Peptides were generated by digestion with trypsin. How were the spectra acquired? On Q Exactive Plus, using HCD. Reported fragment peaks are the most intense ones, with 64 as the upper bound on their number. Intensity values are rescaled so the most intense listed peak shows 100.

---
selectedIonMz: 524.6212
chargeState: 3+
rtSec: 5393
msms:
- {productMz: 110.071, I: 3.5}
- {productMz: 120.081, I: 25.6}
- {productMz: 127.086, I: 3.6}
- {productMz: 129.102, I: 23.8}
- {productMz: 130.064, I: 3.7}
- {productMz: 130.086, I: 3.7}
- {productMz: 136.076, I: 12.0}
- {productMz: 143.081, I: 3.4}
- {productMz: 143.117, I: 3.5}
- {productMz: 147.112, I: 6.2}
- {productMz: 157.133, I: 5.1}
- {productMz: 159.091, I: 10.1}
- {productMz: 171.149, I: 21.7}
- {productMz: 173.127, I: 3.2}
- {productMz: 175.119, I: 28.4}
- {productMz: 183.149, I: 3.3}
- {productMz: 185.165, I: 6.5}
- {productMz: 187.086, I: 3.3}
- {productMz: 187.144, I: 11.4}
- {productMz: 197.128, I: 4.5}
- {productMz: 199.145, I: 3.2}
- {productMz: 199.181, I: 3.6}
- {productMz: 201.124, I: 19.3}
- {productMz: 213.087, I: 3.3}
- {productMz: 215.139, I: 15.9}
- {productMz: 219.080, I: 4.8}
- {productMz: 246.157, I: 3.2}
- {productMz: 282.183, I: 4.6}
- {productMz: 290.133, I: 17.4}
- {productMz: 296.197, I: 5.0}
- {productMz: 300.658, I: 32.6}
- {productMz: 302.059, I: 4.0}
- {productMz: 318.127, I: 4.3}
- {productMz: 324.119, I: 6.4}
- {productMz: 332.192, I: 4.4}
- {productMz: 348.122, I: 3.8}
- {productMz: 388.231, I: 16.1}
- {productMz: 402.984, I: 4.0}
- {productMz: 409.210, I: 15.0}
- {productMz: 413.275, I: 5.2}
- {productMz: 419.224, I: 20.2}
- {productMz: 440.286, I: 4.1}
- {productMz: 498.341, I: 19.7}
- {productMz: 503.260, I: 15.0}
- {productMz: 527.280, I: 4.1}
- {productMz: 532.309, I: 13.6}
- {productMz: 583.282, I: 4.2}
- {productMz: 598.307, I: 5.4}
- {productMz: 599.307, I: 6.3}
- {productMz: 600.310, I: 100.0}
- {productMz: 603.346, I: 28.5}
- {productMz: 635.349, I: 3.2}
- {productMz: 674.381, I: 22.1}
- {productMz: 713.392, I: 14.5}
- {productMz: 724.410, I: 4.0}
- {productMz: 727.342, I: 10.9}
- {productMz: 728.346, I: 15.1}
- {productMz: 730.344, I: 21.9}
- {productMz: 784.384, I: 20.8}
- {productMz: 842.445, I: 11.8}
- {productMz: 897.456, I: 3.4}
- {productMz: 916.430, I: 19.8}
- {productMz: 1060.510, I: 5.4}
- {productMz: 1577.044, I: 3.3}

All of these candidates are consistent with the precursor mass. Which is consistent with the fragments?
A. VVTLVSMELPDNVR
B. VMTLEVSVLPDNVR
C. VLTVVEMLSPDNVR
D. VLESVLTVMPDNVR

Candidate A. A count of matched b and y ions gives 10 for A, 6 for B, 7 for C and 5 for D.

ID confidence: confident
Annotation: a2 171.149 | y1 175.119 | b2 199.145 | b3-H2O 282.183 | y5²⁺ 300.658 | internal-SME 348.122 | y3 388.231 | b4 413.275 | y4 503.260 | y5-NH3 583.282 | y5 600.310 | y6 713.392 | y7 842.445 | y9 1060.510